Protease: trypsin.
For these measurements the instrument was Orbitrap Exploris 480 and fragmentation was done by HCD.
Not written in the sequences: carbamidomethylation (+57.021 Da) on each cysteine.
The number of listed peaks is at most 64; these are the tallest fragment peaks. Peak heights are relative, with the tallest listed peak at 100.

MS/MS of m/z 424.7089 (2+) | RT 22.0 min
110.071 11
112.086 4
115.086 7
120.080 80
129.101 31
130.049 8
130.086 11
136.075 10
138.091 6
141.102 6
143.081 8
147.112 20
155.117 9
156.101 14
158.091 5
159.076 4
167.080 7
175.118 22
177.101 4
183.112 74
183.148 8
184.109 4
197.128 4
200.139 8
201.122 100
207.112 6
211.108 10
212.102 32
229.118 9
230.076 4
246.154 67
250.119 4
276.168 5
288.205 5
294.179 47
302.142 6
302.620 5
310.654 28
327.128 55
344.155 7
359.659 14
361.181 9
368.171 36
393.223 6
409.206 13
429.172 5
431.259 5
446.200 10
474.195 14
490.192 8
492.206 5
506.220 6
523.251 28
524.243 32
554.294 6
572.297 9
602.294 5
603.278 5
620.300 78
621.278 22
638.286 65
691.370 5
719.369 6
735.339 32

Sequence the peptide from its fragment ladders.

The neutral mass of the precursor (m/z 424.7089, 2+) is 847.403 Da.

y series from the C-terminal end, starting value H2O + H+ (19.018):
y1 147.112: +128.094 = K
y2 294.179: +147.067 = F
y3 409.206: +115.027 = D
y4 523.251: +114.045 = N
y5 620.300: +97.049 = P
y6 719.369: +99.069 = V
MH+ exceeds the last y ion by 129.04, corresponding to E

The peptide that matches is EVPNDFK, with a calculated mass of 847.408 Da.

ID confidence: 0.99
Ion assignments: 120.080 imm(F); 129.101 y1-H2O; 130.086 y1-NH3; 147.112 y1; 201.122 a2; 211.108 b2-H2O; 229.118 b2; 276.168 y2-H2O; 294.179 y2; 302.142 y5-NH3++; 310.654 y5++; 327.128 int. PND; 409.206 y3; 474.195 int. PNDF; 506.220 y4-NH3; 523.251 y4; 602.294 y5-H2O; 603.278 y5-NH3; 620.300 y5; 719.369 y6
Likely interfering peptide: LPNYDAR (2+), giving 175.118 y1; 246.154 y2; 361.181 y3; 524.243 y4; 638.286 y5; 735.339 y6